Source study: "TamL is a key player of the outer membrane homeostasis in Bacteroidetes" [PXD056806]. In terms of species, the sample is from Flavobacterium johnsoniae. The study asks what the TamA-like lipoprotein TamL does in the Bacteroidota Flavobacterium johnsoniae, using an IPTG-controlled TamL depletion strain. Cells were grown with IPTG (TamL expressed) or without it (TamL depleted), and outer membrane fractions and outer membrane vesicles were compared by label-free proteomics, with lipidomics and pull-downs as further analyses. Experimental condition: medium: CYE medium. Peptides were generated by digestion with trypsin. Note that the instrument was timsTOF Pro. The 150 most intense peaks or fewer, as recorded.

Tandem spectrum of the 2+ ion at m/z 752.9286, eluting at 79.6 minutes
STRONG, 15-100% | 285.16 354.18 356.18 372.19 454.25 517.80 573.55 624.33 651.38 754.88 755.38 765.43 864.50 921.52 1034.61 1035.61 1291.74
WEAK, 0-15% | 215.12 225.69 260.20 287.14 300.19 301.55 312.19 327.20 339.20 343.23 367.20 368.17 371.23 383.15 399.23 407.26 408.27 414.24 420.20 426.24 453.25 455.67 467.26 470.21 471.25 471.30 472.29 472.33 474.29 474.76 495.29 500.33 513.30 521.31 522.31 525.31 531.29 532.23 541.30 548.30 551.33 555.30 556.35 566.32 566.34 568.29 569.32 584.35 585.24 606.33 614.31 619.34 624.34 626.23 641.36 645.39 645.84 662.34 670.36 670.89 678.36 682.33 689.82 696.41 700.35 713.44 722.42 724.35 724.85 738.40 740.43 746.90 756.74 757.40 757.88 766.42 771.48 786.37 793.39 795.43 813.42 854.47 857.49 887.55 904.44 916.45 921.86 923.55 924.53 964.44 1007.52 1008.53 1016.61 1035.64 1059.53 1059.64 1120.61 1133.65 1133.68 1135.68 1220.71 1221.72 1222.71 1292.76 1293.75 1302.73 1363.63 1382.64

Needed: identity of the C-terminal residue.
K, lysine.

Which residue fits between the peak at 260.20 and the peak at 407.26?
Subtraction gives 147.06, which matches the residue mass of phenylalanine (F) (147.07).

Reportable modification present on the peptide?
No, none to report.

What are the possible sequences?
NVASVLGVNPFFLK (99%)

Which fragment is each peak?
y8 921.52; y6 765.43; y5 651.38; b4-H2O 354.18; y7 864.50; y9 1034.61; b4 372.19; y9^2 517.80; y12 1291.74; b3 285.16; b7-NH3 624.33; y11 1220.71; b5-H2O 453.25; b6 584.35; b6-H2O 566.32; int ASVL 371.23; a6 556.35; y10 1133.68; y2 260.20; y3 407.26; b5 471.25; b8 740.43; int SVL 300.19; b7 641.36; b9 854.47; y11 M+1 1221.72; b8-H2O 722.42